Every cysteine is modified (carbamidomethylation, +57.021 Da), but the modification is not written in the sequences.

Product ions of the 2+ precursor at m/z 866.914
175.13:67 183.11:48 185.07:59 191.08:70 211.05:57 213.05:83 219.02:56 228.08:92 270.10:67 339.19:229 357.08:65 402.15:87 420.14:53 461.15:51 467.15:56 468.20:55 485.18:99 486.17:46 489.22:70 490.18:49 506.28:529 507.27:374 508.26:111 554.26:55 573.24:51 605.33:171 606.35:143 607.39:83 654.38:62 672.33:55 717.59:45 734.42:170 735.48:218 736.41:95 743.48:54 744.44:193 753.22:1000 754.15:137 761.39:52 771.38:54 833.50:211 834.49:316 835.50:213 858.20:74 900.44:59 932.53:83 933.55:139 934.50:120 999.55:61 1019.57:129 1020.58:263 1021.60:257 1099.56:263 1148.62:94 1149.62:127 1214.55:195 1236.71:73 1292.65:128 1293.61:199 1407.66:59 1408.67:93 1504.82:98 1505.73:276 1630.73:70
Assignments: 1099.56 is y10; 339.19 is y3; 1214.55 is y11; 402.15 is b4-H2O; 191.08 is a2; 219.02 is b2; 420.14 is b4
Proposed sequence: AFNSVDPTFDNSVPSK[+8.0142] (0.65)
Neutral mass: 1731.813 Da

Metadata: Biological source: Homo sapiens. Experimental condition: strain: HEK293 Flp-In T-REx; material: whole cell lysate; medium: SILAC DMEM high glucose with 10% dialyzed FBS; time: 72 h after siRNA transfection; silac mix: TRABD siRNA versus non-targeting siRNA. The protease used was trypsin. Mass spectrometer Orbitrap Ascend, fragmentation HCD. Fragments were measured at unit resolution, so match them within 0.5 m/z.